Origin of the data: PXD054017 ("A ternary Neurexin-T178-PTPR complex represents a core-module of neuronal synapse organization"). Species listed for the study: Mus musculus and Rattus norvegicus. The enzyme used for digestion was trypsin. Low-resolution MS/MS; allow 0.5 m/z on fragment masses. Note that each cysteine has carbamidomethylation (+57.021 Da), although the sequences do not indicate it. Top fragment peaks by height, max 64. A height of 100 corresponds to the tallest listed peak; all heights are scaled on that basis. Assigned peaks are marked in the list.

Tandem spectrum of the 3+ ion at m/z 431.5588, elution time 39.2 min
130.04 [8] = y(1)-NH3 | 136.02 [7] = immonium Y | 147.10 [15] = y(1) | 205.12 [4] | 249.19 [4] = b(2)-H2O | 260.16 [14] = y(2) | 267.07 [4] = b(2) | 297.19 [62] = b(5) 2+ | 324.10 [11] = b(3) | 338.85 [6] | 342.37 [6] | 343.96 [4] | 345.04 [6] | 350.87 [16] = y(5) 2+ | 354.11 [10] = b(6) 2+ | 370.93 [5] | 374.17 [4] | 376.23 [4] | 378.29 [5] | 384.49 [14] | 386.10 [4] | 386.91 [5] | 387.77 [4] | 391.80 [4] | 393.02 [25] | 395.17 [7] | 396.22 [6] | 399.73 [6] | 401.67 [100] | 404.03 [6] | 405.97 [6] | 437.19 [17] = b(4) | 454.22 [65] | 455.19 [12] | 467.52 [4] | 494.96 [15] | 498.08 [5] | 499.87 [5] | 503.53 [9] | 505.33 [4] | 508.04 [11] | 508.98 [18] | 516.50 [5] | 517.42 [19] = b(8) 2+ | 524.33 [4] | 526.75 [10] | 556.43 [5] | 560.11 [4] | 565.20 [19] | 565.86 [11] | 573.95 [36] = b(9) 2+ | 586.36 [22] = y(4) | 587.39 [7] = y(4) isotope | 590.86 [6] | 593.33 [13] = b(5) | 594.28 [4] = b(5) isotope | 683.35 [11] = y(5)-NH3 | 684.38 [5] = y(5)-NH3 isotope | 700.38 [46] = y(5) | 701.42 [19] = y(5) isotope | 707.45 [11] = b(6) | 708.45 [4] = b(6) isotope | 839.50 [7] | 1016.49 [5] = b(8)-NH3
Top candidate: HEGLK(fo)NYYLK
Confidence: 0.90
Molecular formula: C60H89N15O17; Cleavages seen: 7 of 9; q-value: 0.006; Observed mass: 1291.655 Da